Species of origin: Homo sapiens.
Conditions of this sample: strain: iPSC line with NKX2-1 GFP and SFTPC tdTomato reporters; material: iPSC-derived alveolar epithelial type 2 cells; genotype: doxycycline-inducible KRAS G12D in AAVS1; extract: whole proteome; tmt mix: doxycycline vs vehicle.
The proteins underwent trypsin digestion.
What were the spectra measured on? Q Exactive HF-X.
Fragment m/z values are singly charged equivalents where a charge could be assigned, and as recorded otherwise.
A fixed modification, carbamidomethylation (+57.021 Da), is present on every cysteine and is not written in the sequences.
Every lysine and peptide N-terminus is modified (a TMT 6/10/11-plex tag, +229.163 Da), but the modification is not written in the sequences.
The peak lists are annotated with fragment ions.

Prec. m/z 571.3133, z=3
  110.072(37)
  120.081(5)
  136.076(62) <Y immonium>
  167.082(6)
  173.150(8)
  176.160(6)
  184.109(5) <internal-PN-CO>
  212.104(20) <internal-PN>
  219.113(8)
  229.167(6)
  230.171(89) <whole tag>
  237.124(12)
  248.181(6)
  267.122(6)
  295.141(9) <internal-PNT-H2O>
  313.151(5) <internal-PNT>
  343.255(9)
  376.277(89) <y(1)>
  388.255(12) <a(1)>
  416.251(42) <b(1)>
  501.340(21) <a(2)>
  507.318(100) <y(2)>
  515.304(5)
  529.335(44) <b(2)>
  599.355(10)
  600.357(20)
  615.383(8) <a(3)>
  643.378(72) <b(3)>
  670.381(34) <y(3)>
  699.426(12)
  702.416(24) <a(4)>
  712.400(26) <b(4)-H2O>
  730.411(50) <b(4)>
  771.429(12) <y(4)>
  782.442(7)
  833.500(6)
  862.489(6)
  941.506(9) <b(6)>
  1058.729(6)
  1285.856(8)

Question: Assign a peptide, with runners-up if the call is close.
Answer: WLNSPNTYMK
Est. probability: 99%

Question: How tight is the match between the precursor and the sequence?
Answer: The m/z calculates to 571.3129, so the error is +0.7 ppm.

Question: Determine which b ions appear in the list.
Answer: b1, b2, b3, b4 and b6.